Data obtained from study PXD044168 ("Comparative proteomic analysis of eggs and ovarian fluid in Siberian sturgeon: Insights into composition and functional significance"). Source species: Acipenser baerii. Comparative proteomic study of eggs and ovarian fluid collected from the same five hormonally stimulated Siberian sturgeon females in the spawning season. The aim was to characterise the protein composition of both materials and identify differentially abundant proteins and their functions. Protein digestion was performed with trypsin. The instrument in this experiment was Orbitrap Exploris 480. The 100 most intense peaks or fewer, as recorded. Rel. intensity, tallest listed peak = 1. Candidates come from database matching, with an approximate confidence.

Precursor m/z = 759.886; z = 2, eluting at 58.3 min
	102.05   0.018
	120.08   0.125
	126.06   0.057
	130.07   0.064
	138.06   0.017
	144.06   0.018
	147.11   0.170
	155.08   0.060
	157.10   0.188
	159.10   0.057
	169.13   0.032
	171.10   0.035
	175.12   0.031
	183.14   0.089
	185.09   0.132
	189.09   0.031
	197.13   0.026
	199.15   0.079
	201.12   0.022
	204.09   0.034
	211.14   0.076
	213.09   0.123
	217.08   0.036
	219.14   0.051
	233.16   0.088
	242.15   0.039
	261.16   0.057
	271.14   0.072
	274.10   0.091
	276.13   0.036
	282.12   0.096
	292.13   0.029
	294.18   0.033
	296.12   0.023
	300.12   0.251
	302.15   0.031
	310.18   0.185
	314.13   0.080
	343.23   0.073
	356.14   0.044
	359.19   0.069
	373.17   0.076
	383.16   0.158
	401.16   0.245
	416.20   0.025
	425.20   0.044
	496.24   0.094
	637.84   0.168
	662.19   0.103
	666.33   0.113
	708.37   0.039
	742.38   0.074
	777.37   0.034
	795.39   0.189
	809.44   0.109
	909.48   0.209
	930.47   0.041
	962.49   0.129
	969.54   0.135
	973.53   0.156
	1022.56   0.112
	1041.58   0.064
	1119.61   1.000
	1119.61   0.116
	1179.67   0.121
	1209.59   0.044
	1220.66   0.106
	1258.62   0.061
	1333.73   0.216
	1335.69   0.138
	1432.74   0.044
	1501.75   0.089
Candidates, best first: {"SPDTPLIEGIADYK": "secure"}
Theoretical neutral mass: 1517.7613 Da
Share of listed intensity explained: 27%
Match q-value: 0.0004
From protein: Transcobalamin-2-like (TCN2, A0AAD8CZS2)
Protein positions: 405-418
Ion assignments: 157.10: a2, 185.09: b2, 242.15: int. GIA, 296.12: int. PDT-H2O, 300.12: b3, 310.18: y2, 314.13: int. PDT, 373.17: a4, 383.16: b4-H2O, 401.16: b4, 425.20: y3, 496.24: y4, 666.33: y6, 777.37: y7-H2O, 795.39: y7, 1209.59: b12